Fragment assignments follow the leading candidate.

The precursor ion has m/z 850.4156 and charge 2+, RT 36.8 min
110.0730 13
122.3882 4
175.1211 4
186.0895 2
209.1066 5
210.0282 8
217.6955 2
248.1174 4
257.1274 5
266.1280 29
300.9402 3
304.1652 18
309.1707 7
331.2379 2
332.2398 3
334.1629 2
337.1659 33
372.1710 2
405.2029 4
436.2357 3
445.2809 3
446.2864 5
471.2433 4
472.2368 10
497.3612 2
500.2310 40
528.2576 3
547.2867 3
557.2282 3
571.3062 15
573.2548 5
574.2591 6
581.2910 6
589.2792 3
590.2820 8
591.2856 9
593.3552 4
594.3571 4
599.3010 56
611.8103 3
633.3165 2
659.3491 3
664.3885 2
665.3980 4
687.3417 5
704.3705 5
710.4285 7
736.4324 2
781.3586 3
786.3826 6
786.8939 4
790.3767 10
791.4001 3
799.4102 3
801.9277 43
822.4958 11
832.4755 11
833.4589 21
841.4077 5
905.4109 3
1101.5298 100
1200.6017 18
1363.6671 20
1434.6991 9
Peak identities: 175.12: y1 +R, 304.17: y2 +E, 790.38: y7, 905.41: y8 +D, 1101.53: y10 +PV, 1200.60: y11 +V, 1363.67: y12 +Y, 1434.70: y13 +A, 786.38: y14^2 +H, 266.13: b3 +AGH, 337.17: b4 +A, 500.23: b5 +Y, 599.30: b6 +V, 248.12: b3-18, 581.29: b6-18, 309.17: a4, 472.24: a5, 571.31: a6, 841.41: prec-18^2, 209.11: int. HA, 372.17: int. HAY, 471.24: int. HAYV, 110.07: imm H
Peptide call: AGHAYVPVDVNSADER (very strong, 99%)
Modifications: none
Chemical formula: C72H110N22O26
Matched intensity: 65%
Bonds covered: 9 of 15
Stretches of unproven order: A1-G2, P7-V8, V10-D14

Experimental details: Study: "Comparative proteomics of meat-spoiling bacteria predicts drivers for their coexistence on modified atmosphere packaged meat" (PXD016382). The sample: material: bacterial cells; medium: meat simulation medium; time: exponential growth phase. Protease: trypsin. Precursors were fragmented using HCD; instrument: Q Exactive HF-X.